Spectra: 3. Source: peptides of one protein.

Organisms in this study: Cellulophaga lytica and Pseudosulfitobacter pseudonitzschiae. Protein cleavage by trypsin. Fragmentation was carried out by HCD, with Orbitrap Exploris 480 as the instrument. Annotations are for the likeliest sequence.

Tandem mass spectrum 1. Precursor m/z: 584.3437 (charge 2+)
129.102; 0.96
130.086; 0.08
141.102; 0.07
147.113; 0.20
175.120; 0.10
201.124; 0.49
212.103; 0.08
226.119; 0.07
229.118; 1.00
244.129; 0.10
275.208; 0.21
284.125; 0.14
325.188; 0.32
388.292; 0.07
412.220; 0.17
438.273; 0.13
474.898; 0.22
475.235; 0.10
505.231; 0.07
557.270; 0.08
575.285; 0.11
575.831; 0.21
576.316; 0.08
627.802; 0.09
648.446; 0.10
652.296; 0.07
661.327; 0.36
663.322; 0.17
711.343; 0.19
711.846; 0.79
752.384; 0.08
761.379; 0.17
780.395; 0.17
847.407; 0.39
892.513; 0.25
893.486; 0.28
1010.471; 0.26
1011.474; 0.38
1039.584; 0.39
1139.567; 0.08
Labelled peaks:
- y1 +K, 147.11
- y2 +K, 275.21
- y3 +I, 388.29
- y5 +FL, 648.45
- y7 +ED, 892.51
- y8 +F, 1039.58
- b6, 780.40
- b7 +I, 893.49
- y1-H2O, 129.10
- y1-NH3, 130.09
- prec-NH3 2+, 575.83
- internal EDFL, 505.23
Matches:
1. KFEDFLIKK (secure, 99%)

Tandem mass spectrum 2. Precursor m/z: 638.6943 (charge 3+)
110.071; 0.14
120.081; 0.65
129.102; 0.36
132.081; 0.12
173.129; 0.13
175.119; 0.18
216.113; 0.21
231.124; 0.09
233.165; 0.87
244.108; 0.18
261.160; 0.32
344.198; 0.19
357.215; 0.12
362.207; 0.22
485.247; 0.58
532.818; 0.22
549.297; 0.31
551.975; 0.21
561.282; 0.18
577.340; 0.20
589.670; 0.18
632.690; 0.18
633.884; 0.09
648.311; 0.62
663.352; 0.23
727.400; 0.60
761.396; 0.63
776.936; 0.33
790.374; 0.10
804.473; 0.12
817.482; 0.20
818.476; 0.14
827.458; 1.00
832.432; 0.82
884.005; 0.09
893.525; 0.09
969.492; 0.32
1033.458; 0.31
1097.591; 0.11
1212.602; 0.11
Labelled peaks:
- y1 +R, 175.12
- y4 +WAE, 561.28
- y5 +S, 648.31
- y6 +I, 761.40
- y7 +A, 832.43
- y8 +H, 969.49
- y8 2+, 485.25
- y9 +K, 1097.59
- y9 2+, 549.30
- y11 2+ +LD, 663.35
- y12 2+ +K, 727.40
- y13 2+ +V, 776.94
- y14 2+ +T, 827.46
- y14 3+, 551.98
- y15 2+ +L, 884.01
- y15 3+, 589.67
- b2 +FL, 261.16
- b3 +T, 362.21
- b7, 817.48
- b10 2+ +KHA, 577.34
- b11 2+ +I, 633.88
- b3-H2O, 344.20
- b9-H2O 2+, 532.82
- a2, 233.17
- prec-H2O 3+, 632.69
- internal KLD, 357.22
- H immonium, 110.07
- F immonium, 120.08
Matches:
1. FLTVKLDKHAISWAER (secure, 99%)

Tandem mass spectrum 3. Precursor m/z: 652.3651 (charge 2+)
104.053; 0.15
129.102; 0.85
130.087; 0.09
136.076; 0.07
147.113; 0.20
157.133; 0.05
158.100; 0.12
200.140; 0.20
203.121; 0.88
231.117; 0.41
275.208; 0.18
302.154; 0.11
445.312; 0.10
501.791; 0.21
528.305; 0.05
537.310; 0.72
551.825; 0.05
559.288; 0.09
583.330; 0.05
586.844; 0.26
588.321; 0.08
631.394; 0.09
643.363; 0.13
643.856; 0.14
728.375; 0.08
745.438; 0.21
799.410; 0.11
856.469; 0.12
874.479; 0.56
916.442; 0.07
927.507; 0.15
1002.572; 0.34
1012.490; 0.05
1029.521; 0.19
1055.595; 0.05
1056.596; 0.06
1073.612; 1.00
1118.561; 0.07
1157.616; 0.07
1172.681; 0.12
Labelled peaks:
- y1 +K, 147.11
- y2 +K, 275.21
- y4 +GL, 445.31
- y5 +W, 631.39
- y6 +N, 745.44
- y7 +E, 874.48
- y8 +K, 1002.57
- y8 2+, 501.79
- y9 +A, 1073.61
- y9 2+, 537.31
- y10 +V, 1172.68
- y10 2+, 586.84
- b2 +MV, 231.12
- b3 +A, 302.15
- b5 +KE, 559.29
- b8 +NWG, 916.44
- b9 +L, 1029.52
- b10 +K, 1157.62
- y1-H2O, 129.10
- y1-NH3, 130.09
- y7-H2O, 856.47
- y9-H2O, 1055.60
- y9-H2O 2+, 528.31
- b9-NH3, 1012.49
- a2, 203.12
- prec-H2O 2+, 643.36
- prec-NH3 2+, 643.86
- internal AK, 200.14
- M immonium, 104.05
- y9-H2O isotope, 1056.60
Matches:
1. MVAKENWGLKK (secure, 99%)

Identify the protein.
Small ribosomal subunit protein bS6 (rpsF, F0RHN7, Cellulophaga lytica).

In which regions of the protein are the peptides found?
KFEDFLIKK (25-33), MVAKENWGLKK (37-47), FLTVKLDKHAISWAER (88-103).

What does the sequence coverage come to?
36 of 112 residues; coverage 32%.